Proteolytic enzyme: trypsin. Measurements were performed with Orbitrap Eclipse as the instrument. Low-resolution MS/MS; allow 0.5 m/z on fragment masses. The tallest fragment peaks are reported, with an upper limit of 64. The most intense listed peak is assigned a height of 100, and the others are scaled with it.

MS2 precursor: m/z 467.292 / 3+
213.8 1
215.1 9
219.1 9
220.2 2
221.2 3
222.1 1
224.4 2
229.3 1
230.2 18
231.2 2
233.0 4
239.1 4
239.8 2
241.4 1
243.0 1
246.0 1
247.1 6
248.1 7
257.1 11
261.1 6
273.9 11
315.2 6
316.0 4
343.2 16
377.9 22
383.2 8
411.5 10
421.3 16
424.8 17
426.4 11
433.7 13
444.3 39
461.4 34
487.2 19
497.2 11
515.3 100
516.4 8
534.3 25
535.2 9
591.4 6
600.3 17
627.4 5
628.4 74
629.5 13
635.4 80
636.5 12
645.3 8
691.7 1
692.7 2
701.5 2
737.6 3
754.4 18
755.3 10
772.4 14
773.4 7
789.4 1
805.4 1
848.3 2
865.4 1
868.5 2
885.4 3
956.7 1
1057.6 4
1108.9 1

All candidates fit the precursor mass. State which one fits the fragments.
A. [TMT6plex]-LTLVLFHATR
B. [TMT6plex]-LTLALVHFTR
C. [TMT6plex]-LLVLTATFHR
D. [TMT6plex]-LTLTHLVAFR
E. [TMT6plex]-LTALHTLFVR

Answer E: [TMT6plex]-LTALHTLFVR.

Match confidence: 99%
Fragment assignments: y3 421.3, y4 534.3, y5 635.4, y6 772.4, y7 885.4, y8 956.7, y9 1057.6, b1 343.2, b2 444.3, b3 515.3, b4 628.4, b5²⁺ 383.2, b6²⁺ 433.7, y2-NH3 257.1, y6-H2O 754.4, y6-H2O²⁺ 377.9, b3-H2O 497.2, b6-H2O²⁺ 424.8, a1 315.2, a3 487.2, precursor-H2O³⁺ 461.4, b3 isotope 516.4, y4 isotope 535.2, b4 isotope 629.5, y5 isotope 636.5, y6-H2O isotope 755.3, y6 isotope 773.4